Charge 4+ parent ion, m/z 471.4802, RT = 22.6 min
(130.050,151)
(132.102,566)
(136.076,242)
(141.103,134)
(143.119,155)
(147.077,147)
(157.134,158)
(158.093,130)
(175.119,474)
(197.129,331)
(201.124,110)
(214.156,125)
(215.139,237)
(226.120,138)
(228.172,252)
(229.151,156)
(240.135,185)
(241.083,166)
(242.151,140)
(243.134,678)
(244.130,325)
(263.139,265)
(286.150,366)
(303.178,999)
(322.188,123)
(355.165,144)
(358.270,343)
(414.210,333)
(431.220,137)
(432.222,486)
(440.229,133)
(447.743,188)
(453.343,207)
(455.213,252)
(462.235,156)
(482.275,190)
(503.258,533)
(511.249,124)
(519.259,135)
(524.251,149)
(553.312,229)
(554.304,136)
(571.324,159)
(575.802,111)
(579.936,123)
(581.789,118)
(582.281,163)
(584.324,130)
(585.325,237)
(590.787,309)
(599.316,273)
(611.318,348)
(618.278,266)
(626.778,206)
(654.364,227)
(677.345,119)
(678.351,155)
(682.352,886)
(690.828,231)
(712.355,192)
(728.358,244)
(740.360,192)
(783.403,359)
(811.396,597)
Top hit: KQISNLQQSISDAEQR + a calcium ion in place of two protons (+37.947 Da) (site open) [0.40]
Measured neutral mass: 1881.892 Da
Marked peaks:
(130.050,151) unassigned
(132.102,566) unassigned
(136.076,242) unassigned
(141.103,134) unassigned
(143.119,155) unassigned
(147.077,147) unassigned
(157.134,158) unassigned
(158.093,130) y1-NH3+
(175.119,474) y1+
(197.129,331) unassigned
(201.124,110) unassigned
(214.156,125) unassigned
(215.139,237) unassigned
(226.120,138) unassigned
(228.172,252) unassigned
(229.151,156) unassigned
(240.135,185) b2-NH3+
(241.083,166) unassigned
(242.151,140) unassigned
(243.134,678) unassigned
(244.130,325) unassigned
(263.139,265) unassigned
(286.150,366) y2-NH3+
(303.178,999) y2+
(322.188,123) unassigned
(355.165,144) unassigned
(358.270,343) unassigned
(414.210,333) y3-H2O+
(431.220,137) unassigned
(432.222,486) y3+
(440.229,133) unassigned
(447.743,188) unassigned
(453.343,207) unassigned
(455.213,252) unassigned
(462.235,156) unassigned
(482.275,190) unassigned
(503.258,533) y4+
(511.249,124) unassigned
(519.259,135) unassigned
(524.251,149) unassigned
(553.312,229) b5-H2O+
(554.304,136) unassigned
(571.324,159) b5+
(575.802,111) unassigned
(579.936,123) unassigned
(581.789,118) unassigned
(582.281,163) unassigned
(584.324,130) unassigned
(585.325,237) unassigned
(590.787,309) unassigned
(599.316,273) unassigned
(611.318,348) unassigned
(618.278,266) unassigned
(626.778,206) unassigned
(654.364,227) unassigned
(677.345,119) unassigned
(678.351,155) unassigned
(682.352,886) unassigned
(690.828,231) b12++
(712.355,192) unassigned
(728.358,244) unassigned
(740.360,192) unassigned
(783.403,359) unassigned
(811.396,597) unassigned

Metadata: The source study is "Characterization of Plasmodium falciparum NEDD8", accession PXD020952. The sample was prepared from Plasmodium falciparum D10. Experimental condition: strain: D10; material: asexual erythrocytic stage parasites (saponin-isolated); genotype: expressing HA-tagged PfNEDD8; treatment: anti-HA immunoprecipitation; medium: RPMI1640-albumax in human erythrocytes; time: asynchronous culture; extract: anti-HA immunoprecipitate, in-gel trypsin digest. The sample was digested using trypsin. Note that the data were acquired on Q Exactive HF with HCD fragmentation.